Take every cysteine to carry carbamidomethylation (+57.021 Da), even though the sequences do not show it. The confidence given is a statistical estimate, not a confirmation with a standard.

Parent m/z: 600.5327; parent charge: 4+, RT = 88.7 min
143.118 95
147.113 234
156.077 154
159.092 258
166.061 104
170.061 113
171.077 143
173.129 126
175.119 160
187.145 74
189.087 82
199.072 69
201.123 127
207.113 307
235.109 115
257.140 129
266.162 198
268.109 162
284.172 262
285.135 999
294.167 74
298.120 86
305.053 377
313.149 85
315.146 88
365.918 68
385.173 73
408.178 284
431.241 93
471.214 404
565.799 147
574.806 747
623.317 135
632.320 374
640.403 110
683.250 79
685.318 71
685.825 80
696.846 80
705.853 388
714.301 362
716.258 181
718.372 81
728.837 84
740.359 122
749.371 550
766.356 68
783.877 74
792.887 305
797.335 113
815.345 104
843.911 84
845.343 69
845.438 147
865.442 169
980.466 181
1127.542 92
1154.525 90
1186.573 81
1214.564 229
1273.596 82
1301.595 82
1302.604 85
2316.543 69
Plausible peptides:
- FHWQDTSSFDFRPSVMFHK (confident)
Mods: none
Theoretical neutral mass: 2398.0953 Da
Precursor mass error: +2.7 ppm
Cleavages seen: 12 of 18
From protein: Platelet-activating factor acetylhydrolase (Pla2g7, Q60963)
Protein positions: 22-40
Species: Mus musculus
Precursor neutral mass: 2398.102 Da
Residues the ladder does not order: F1-H2, Q4-D5, F11-R12, P13-M16
Peak labels:
| m/z | ion |
|---|---|
| 147.11 | y1 |
| 284.17 | y2 |
| 431.24 | y3 |
| 845.44 | y7 |
| 574.81 | y9++ |
| 632.32 | y10++ |
| 705.85 | y11++ |
| 749.37 | y12++ |
| 792.89 | y13++ |
| 285.14 | b2 |
| 471.21 | b3 |
| 714.30 | b5 |
| 815.35 | b6 |
| 408.18 | b6++ |
| 266.16 | y2-H2O |
| 565.80 | y9-H2O++ |
| 623.32 | y10-H2O++ |
| 696.85 | y11-H2O++ |
| 740.36 | y12-H2O++ |
| 783.88 | y13-H2O++ |
| 797.34 | b6-H2O |
| 257.14 | a2 |
| 171.08 | internal-TS-H2O |
| 189.09 | internal-TS |
| 207.11 | internal-SF-CO |
| 235.11 | internal-SF |
| 315.15 | internal-WQ |
| 159.09 | imm. W |

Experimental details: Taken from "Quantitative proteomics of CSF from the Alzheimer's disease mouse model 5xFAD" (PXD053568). Taxon: Mus musculus. Sample conditions: material: cerebrospinal fluid. The digesting enzyme was trypsin. Instrument and fragmentation method: Q Exactive HF, HCD.